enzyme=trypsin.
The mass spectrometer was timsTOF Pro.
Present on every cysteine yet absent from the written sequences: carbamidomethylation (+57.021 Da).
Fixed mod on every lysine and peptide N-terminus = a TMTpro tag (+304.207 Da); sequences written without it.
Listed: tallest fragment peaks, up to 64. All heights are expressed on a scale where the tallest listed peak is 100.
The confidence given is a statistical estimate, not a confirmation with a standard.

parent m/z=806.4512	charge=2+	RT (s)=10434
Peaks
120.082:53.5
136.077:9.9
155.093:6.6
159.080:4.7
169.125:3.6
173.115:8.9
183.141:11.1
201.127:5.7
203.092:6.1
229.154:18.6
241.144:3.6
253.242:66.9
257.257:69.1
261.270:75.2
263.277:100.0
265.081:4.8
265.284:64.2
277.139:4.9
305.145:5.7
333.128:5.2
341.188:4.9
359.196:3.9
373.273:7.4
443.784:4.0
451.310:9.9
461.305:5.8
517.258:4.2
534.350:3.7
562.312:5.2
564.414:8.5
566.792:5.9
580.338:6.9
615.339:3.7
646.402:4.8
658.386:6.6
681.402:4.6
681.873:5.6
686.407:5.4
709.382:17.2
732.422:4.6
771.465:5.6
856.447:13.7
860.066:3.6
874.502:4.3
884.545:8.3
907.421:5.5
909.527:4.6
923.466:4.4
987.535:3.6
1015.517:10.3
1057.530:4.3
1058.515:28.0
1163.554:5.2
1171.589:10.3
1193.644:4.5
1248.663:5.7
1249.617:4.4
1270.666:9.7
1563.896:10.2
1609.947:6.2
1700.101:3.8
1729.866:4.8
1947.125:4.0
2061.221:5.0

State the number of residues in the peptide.
Length: 11 residues.

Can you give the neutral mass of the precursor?
1610.888 Da, the result of (m/z minus 1.00728) times 2.

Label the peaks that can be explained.
- 229.15: y2
- 580.34: b2
- 709.38: b3
- 856.45: b4
- 1058.52: b6
- 1171.59: b7
- 1270.67: b8
- 120.08: Imm-F

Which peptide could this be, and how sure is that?
FQEFSDIVIPL
Certainty: very high, 99%
Also possible: n/a

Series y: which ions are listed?
y2.